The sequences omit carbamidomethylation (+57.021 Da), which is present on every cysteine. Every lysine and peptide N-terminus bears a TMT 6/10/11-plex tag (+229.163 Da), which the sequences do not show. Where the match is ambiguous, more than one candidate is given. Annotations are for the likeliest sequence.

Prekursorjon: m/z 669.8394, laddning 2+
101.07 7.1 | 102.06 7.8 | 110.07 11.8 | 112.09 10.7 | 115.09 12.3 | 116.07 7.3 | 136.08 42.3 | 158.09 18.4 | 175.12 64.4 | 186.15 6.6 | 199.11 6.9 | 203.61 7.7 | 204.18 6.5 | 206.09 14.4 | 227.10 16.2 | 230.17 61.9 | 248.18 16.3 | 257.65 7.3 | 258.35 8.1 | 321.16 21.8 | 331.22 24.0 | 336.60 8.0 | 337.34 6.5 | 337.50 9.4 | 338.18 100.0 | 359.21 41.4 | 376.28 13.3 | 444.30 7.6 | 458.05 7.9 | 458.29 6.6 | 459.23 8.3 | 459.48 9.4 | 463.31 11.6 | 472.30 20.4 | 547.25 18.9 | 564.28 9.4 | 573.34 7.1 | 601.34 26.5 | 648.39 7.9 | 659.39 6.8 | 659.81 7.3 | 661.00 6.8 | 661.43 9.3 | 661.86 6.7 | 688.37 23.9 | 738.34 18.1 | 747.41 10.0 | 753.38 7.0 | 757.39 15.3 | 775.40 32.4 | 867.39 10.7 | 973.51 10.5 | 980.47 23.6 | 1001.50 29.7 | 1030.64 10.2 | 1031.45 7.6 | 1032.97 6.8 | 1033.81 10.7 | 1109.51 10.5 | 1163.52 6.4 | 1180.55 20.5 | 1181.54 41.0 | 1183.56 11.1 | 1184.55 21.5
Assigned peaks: 175.12 -> y1 +R | 338.18 -> y2 +Y | 564.28 -> y4 +PQ[Deamidated] | 738.34 -> y6 +SS | 867.39 -> y7 +E | 980.47 -> y8 +I | 359.21 -> b1 +E | 472.30 -> b2 +I | 601.34 -> b3 +E | 688.37 -> b4 +S | 775.40 -> b5 +S | 1001.50 -> b7 +PQ[Deamidated] | 158.09 -> y1-NH3 | 321.16 -> y2-NH3 | 547.25 -> y4-NH3 | 757.39 -> b5-H2O | 331.22 -> a1 | 444.30 -> a2 | 573.34 -> a3 | 747.41 -> a5 | 973.51 -> a7 | 199.11 -> int. PQ[Deamidated]-CO | 227.10 -> int. PQ[Deamidated] | 102.06 -> imm E | 112.09 -> imm R-NH3 | 136.08 -> imm Y | 230.17 -> intact tag
Possible identities:
  EIESSPQ[Deamidated]YR (firm, 98%)
Modifications: deamidation on Q7
Mass error: -1.8 ppm
Intensity explained: 64%
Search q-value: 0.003
Taxon: Mus musculus
Observed mass: 1337.664 Da

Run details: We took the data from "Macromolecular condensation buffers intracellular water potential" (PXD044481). In terms of species, the sample is from Mus musculus. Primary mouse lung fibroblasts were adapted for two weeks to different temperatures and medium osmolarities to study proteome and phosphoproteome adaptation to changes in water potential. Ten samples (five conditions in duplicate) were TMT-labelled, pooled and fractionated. Recorded for this sample: material: primary lung fibroblasts; tmt channels: control, hypoosmotic, hyperosmotic, low temperature, high temperature (duplicates) mixed in one run. Enzymatic digestion was performed using trypsin. The spectra come from Q Exactive, and fragmentation was by HCD.